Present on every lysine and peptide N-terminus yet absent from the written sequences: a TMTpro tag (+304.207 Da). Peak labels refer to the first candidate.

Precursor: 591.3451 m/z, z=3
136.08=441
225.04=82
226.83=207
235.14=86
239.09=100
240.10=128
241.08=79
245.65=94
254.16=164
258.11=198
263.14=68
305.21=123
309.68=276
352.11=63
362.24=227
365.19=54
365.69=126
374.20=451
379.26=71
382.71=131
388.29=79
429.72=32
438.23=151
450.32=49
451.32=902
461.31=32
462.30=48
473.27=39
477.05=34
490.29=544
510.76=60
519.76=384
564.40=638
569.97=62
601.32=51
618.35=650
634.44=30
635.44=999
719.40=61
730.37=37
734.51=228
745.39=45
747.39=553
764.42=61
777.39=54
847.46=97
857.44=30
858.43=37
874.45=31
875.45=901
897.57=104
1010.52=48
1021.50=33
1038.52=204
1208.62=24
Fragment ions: [(136.08, "imm(Y)"), (235.14, "internal YV-CO"), (240.10, "internal QE-H2O"), (258.11, "internal QE"), (263.14, "internal YV"), (305.21, "intact tag"), (362.24, "b(1)"), (451.32, "y(1)"), (462.30, "a(2)"), (473.27, "b(2)-NH3"), (490.29, "b(2)"), (564.40, "y(2)"), (601.32, "b(3)-NH3"), (618.35, "b(3)"), (635.44, "y(3)"), (719.40, "a(4)"), (730.37, "b(4)-NH3"), (734.51, "y(4)"), (747.39, "b(4)"), (847.46, "a(5)"), (857.44, "b(5)-H2O"), (858.43, "b(5)-NH3"), (875.45, "b(5)"), (897.57, "y(5)"), (1010.52, "a(6)"), (1021.50, "b(6)-NH3"), (1038.52, "b(6)"), (1208.62, "b(8)")]
Suggested sequence: GQQEQYVALK - secure, 99%
Modified residues: only the fixed ones; Monoisotopic mass: 1771.0125 Da; Explained intensity: 71%; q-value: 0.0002; Neutral mass: 1771.013 Da

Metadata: Cleaved with trypsin. Measurements were performed with Orbitrap Fusion Lumos as the instrument.